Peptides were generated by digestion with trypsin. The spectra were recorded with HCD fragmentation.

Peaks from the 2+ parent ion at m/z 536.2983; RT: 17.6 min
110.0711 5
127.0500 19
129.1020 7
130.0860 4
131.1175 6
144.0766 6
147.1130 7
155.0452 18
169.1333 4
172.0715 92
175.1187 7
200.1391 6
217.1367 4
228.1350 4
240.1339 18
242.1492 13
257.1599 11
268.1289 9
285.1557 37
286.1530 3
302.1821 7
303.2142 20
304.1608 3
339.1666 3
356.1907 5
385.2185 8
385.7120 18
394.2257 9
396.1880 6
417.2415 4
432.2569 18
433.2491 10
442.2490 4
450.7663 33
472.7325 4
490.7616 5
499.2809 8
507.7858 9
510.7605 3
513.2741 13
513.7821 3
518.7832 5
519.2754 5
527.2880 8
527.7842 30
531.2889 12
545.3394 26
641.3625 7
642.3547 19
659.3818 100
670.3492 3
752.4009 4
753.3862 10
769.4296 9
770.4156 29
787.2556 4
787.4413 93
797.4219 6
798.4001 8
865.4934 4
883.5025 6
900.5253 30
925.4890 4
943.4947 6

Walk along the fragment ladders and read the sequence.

Neutral mass 1070.582 Da (precursor m/z 536.2983, 2+).

Reading the y ions from the C-terminus, with water plus a proton (19.018) as the start:
y1 147.1130: +128.0952 = K
y2 303.2142: +156.1012 = R
y3 432.2569: +129.0427 = E
y4 545.3394: +113.0825 = L/I
y5 659.3818: +114.0424 = N
y6 787.4413: +128.0595 = Q
y7 900.5253: +113.0840 = L/I
The last y ion falls 171.06 short of MH+, which corresponds to a gap (could be G + N, in either order)

Stepping through the b ions from the N-terminus, beginning from a proton (1.007):
b2 172.0715: +171.0642 = a gap (could be G + N, in either order)
b3 285.1557: +113.0842 = L/I
b(n) 925.4890: +640.3333 = a gap, not read here
Interval from the last b ion to the full peptide (MH+ less H2O): 128.09 = K

What the steps support is <171.0642>LQNLERK; they leave the rest open. L = Leu or Ile.

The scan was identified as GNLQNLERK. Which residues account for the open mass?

171.0642 Da is GN, whose residues add up to 171.064.
The whole peptide comes to 1070.583 Da, against 1070.582 measured.

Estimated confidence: high
Peak annotations: 147.1130 [y1]; 303.2142 [y2]; 432.2569 [y3]; 545.3394 [y4]; 659.3818 [y5]; 787.4413 [y6]; 394.2257 [y6²⁺]; 900.5253 [y7]; 450.7663 [y7²⁺]; 507.7858 [y8²⁺]; 172.0715 [b2]; 285.1557 [b3]; 925.4890 [b8]; 129.1020 [y1-H2O]; 130.0860 [y1-NH3]; 642.3547 [y5-NH3]; 769.4296 [y6-H2O]; 770.4156 [y6-NH3]; 385.2185 [y6-H2O²⁺]; 385.7120 [y6-NH3²⁺]; 883.5025 [y7-NH3]; 442.2490 [y7-NH3²⁺]; 499.2809 [y8-NH3²⁺]; 155.0452 [b2-NH3]; 268.1289 [b3-NH3]; 396.1880 [b4-NH3]; 144.0766 [a2]; 257.1599 [a3]; 527.2880 [prec-H2O²⁺]; 527.7842 [prec-NH3²⁺]; 200.1391 [NL-CO internal]; 228.1350 [NL internal]; 242.1492 [LQ internal]; 286.1530 [ER internal]; 356.1907 [NLQ internal]; 513.2741 [NLER internal]